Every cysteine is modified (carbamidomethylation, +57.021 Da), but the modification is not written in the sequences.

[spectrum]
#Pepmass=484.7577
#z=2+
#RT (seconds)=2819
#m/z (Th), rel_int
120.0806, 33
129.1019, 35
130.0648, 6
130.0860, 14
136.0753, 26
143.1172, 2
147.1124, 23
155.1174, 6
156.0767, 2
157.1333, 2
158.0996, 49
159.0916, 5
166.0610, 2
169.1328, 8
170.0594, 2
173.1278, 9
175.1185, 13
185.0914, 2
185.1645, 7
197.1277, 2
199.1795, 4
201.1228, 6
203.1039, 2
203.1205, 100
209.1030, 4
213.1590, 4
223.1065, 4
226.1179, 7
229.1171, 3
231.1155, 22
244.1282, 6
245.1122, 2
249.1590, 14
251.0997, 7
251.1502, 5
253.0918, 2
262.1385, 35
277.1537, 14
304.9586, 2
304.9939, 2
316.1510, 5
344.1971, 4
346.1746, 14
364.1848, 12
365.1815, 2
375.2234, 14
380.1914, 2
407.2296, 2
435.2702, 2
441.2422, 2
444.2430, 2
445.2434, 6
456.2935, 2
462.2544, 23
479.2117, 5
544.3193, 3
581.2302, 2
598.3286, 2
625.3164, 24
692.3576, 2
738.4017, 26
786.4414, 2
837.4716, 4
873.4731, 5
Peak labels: 129.1019 y1-H2O, 130.0860 y1-NH3, 136.0753 imm. Y, 147.1124 y1, 173.1278 int(SI-CO), 185.1645 int(VI-CO), 201.1228 int(SI), 203.1205 a2, 213.1590 int(VI), 223.1065 int(YS-CO), 229.1171 int(ID), 231.1155 b2, 244.1282 y2-H2O, 245.1122 y2-NH3, 249.1590 int(IY-CO), 251.0997 int(YS), 262.1385 y2, 277.1537 int(IY), 316.1510 int(SID), 344.1971 b3, 346.1746 int(IYS-H2O), 364.1848 int(IYS), 375.2234 y3, 444.2430 y4-H2O, 462.2544 y4, 479.2117 int(YSID), 625.3164 y5, 738.4017 y6, 837.4716 y7
What it could be: {"MVIYSIDK": "very high, 99%"}
Molecular formula: C44H73N9O13S
Error: -4.1 ppm
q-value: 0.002
Species: Mus musculus
Precursor neutral mass: 967.501 Da
Order not shown by the fragments: none

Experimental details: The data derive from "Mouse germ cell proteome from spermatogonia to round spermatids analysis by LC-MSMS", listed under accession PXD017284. This sample is of Mus musculus origin. Recorded for this sample: material: male germ cells; fraction: fraction 3. The sample was digested using trypsin. The mass spectrometer used was Q Exactive HF, with HCD as the fragmentation method.